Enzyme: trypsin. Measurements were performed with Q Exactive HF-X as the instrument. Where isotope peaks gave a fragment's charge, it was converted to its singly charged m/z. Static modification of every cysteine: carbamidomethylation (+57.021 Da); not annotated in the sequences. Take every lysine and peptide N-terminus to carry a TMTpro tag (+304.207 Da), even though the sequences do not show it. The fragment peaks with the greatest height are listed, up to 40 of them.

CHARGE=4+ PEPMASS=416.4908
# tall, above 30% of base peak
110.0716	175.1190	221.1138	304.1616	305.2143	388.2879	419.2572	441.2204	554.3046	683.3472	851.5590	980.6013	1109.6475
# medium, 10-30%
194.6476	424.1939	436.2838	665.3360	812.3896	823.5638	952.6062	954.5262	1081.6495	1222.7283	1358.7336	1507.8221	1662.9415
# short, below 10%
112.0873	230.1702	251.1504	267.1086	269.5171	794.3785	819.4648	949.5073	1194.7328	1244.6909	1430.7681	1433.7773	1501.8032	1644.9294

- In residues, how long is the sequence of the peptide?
  Residues: 8.

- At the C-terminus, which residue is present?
  Residue: arginine (R).

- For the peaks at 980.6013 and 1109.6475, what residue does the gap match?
  Between the peaks lies a gap of 129.0462, matching glutamate (E), for which the residue mass is 129.0426.

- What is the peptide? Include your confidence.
  NKEELHER (confidence 99%)

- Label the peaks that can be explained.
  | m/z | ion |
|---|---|
| 110.07 | imm H |
| 112.09 | imm R-NH3 |
| 175.12 | y1 |
| 221.11 | y3++ |
| 251.15 | int(LH) |
| 267.11 | int(HE) |
| 304.16 | y2 |
| 305.21 | tag ion |
| 419.26 | b1 |
| 424.19 | y3-NH3 |
| 441.22 | y3 |
| 554.30 | y4 |
| 665.34 | y5-H2O |
| 683.35 | y5 |
| 794.38 | y6-H2O |
| 812.39 | y6 |
| 823.56 | a2 |
| 851.56 | b2 |
| 952.61 | a3 |
| 980.60 | b3 |
| 1081.65 | a4 |
| 1109.65 | b4 |
| 1194.73 | a5 |
| 1222.73 | b5 |
| 1244.69 | y7 |
| 1662.94 | prec |